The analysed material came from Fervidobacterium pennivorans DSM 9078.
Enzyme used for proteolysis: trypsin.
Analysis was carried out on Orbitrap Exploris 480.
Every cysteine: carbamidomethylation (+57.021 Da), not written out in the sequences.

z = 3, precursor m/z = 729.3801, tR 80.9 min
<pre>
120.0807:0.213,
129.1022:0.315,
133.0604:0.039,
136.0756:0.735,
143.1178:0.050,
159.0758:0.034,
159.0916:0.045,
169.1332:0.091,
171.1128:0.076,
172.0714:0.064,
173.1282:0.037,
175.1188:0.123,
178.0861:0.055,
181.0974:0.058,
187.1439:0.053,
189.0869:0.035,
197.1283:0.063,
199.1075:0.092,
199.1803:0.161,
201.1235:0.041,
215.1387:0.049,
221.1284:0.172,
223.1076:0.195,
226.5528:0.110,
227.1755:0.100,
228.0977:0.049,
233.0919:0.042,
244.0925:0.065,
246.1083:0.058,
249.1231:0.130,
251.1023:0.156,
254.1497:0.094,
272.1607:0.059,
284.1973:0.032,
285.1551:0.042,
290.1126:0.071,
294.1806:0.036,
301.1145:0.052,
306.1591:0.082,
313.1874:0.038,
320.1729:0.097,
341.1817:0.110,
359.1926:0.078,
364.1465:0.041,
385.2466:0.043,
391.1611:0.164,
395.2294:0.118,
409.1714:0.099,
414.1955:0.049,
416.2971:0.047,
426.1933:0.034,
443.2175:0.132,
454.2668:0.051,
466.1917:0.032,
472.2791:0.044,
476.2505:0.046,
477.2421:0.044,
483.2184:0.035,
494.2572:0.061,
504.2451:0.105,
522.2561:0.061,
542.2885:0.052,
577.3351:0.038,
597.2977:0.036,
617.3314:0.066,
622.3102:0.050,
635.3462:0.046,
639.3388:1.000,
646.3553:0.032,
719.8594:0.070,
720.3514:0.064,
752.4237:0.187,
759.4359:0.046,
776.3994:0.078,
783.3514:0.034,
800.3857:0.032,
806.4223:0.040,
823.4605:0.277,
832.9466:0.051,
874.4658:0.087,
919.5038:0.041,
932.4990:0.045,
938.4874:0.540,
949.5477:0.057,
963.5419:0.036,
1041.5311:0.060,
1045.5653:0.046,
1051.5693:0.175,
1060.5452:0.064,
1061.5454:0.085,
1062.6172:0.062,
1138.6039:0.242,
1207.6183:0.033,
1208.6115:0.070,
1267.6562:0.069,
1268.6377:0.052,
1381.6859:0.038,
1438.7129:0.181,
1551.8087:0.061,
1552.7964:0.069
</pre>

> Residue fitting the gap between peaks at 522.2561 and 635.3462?
Spacing 113.0901 -> leucine or isoleucine (L/I), residue mass 113.0841.

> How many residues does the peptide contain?
20 residues.

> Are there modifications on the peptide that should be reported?
The answer is no.

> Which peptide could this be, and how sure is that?
YSGTIILGNESIDALPVHMR
Conf.: 0.99
Other contenders: none in contention

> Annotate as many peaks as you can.
639.3388: y5, 136.0756: Imm-Y, 938.4874: y8, 823.4605: y7, 1138.6039: y10, 223.1076: a2, 752.4237: y6, 1438.7129: y13, 1051.5693: y9, 391.1611: b4-18, 199.1803: internal II-28, 251.1023: b2, 443.2175: y3, 175.1188: y1, 504.2451: b5-18, 227.1755: internal II, 409.1714: b4, 320.1729: y5(2+), 254.1497: internal GTI-18, 169.1332: internal PV-28, 306.1591: y2, 776.3994: y14(2+), 359.1926: internal SGTI, 171.1128: internal LG, 290.1126: b3-18, 719.8594: y13(2+), 1267.6562: y11, 617.3314: b6-18, 244.0925: internal NE, 172.0714: internal GN, 197.1283: internal PV, 1551.8087: y14, 522.2561: b5, 494.2572: a5, 272.1607: internal GTI, 246.1083: internal SGT, 187.1439: internal TI-28, 542.2885: y4, 301.1145: internal GNE, 832.9466: y15(2+), 143.1178: internal LG-28, 622.3102: y5-17, 215.1387: internal TI, 414.1955: internal LGNE, 228.0977: internal SGT-18, 635.3462: b6, 385.2466: internal GTII, 233.0919: b2-18, 285.1551: internal LGN, 201.1235: internal SI, 1381.6859: y12, 173.1282: internal SI-28, 426.1933: y3-17, 159.0758: internal GT, 284.1973: internal ILG

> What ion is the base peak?
m/z: 639.3388 | Ion: y5 | Description: the last 5 residues (PVHMR), charge 1+

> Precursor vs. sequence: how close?
Since the calculated m/z is 729.3807, the error works out to -0.8 ppm.

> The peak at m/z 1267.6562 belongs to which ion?
Assignment for m/z 1267.6562: y11, i.e. the last 11 residues (ESIDALPVHMR), charge 1+.